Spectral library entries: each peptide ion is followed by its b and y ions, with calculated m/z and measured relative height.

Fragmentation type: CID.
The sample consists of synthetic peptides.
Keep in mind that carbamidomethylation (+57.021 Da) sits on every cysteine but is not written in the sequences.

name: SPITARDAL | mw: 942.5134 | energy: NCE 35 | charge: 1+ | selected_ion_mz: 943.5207
# peak_mz | Height | Ion
298.1761 | 6 | b3
399.2238 | 8 | b4
470.2609 | 7 | b5
474.2671 | 7 | y4
545.3042 | 11 | y5
626.3621 | 56 | b6
646.3519 | 19 | y6
741.3890 | 100 | b7
759.4359 | 36 | y7
812.4261 | 38 | b8
856.4887 | 7 | y8

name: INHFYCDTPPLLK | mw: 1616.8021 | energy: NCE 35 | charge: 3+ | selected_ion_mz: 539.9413
# peak_mz | Height | Ion
235.6705 | 5 | y4 2+
284.1969 | 20 | y5 2+
334.7207 | 10 | y6 2+
418.1814 | 20 | b6 2+
470.3337 | 15 | y4
472.2495 | 30 | y8 2+
475.6949 | 25 | b7 2+
512.2616 | 55 | b4
526.2188 | 50 | b8 2+
567.3865 | 100 | y5
668.4341 | 30 | y6
675.3250 | 15 | b5
679.8135 | 10 | b11 2+
695.8448 | 10 | y11 2+
736.3556 | 10 | b12 2+
752.8663 | 5 | y12 2+
783.4611 | 35 | y7
835.3556 | 10 | b6
1051.4302 | 5 | b8

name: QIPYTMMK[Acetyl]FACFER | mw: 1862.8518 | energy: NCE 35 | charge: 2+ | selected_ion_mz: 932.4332
# peak_mz | Height | Ion
451.2299 | 3 | y3
611.2606 | 13 | y4
682.2977 | 9 | y5
734.3542 | 1 | b6
811.8618 | 100 | y12 2+
829.3661 | 14 | y6
865.3947 | 1 | b7
868.4039 | 1 | y13 2+
999.4717 | 6 | y7
1035.5002 | 4 | b8
1130.5122 | 7 | y8
1182.5686 | 2 | b9
1253.6057 | 3 | b10
1261.5526 | 4 | y9
1362.6003 | 4 | y10
1413.6364 | 2 | b11
1622.7164 | 15 | y12

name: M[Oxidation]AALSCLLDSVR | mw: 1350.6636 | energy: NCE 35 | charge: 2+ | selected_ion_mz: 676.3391
# peak_mz | Height | Ion
219.0798 | 18 | b2
274.1874 | 3 | y2
290.1169 | 25 | b3
361.2194 | 15 | y3
403.2010 | 15 | b4
476.2463 | 40 | y4
490.2330 | 7 | b5
567.3028 | 3 | y10 2+
589.3304 | 20 | y5
650.2637 | 4 | b6
702.4145 | 14 | y6
763.3477 | 8 | b7
862.4451 | 37 | y7
876.4318 | 17 | b8
949.4772 | 100 | y8
991.4587 | 13 | b9
1062.5612 | 58 | y9
1078.4907 | 3 | b10
1133.5983 | 28 | y10
1177.5592 | 4 | b11
1204.6354 | 2 | y11

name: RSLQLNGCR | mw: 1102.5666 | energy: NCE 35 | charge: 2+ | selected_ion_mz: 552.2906
# peak_mz | Height | Ion
175.1190 | 53 | y1
244.1404 | 13 | b2
335.1496 | 7 | y2
357.2245 | 33 | b3
385.2194 | 27 | b7 2+
392.1711 | 20 | y3
430.7240 | 13 | y7 2+
465.2347 | 20 | b8 2+
474.2400 | 33 | y8 2+
485.2831 | 80 | b4
506.2140 | 40 | y4
598.3671 | 67 | b5
619.2980 | 27 | y5
712.4100 | 73 | b6
747.3566 | 13 | y6
769.4315 | 33 | b7
860.4407 | 47 | y7
929.4622 | 93 | b8
947.4727 | 100 | y8